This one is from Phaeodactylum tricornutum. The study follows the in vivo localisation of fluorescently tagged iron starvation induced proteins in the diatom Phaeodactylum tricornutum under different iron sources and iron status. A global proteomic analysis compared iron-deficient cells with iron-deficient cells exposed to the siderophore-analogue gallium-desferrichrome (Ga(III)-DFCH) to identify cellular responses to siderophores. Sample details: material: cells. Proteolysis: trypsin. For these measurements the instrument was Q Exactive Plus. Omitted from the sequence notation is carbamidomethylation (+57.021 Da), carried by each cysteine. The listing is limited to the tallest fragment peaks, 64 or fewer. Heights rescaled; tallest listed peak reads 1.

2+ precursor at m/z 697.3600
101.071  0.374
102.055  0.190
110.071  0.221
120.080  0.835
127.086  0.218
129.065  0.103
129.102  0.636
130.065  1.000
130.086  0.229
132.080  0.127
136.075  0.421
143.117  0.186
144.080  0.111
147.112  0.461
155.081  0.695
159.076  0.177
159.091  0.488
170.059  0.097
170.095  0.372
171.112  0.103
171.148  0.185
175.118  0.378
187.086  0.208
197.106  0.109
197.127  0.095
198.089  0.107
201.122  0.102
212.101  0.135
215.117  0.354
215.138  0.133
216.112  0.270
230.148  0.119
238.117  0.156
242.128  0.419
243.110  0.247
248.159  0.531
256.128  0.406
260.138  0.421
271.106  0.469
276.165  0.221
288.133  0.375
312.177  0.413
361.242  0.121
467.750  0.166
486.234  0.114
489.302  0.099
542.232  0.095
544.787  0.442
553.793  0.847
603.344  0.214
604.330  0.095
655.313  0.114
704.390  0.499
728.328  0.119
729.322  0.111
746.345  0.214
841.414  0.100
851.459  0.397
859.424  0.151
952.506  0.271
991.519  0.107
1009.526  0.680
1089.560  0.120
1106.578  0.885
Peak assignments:
- 147.11: y1 +K
- 248.16: y2 +T
- 361.24: y3 +I
- 489.30: y4 +Q
- 603.34: y5 +N
- 704.39: y6 +T
- 851.46: y7 +F
- 952.51: y8 +T
- 1009.53: y9 +G
- 1106.58: y10 +P
- 553.79: y10(2+)
- 288.13: b2 +WT
- 129.10: y1-H2O
- 130.09: y1-NH3
- 230.15: y2-H2O
- 467.75: y8-H2O(2+)
- 991.52: y9-H2O
- 1089.56: y10-NH3
- 544.79: y10-H2O(2+)
- 260.14: a2
- 127.09: internal PG-CO
- 155.08: internal PG
- 159.08: internal GT
- 197.13: internal IT-H2O
- 215.14: internal IT
- 238.12: internal TPG-H2O
- 256.13: internal TPG
- 101.07: Q immonium
- 120.08: F immonium
- 159.09: W immonium
Peptide candidates:
- WTPGTFTNQITK: very strong
Modifications: none | Theoretical neutral mass: 1392.7038 Da | Precursor mass error: +1.2 ppm | Explained intensity: 59% | Bonds covered: 10 of 11 | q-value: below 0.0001 | Order not shown by the fragments: W1-T2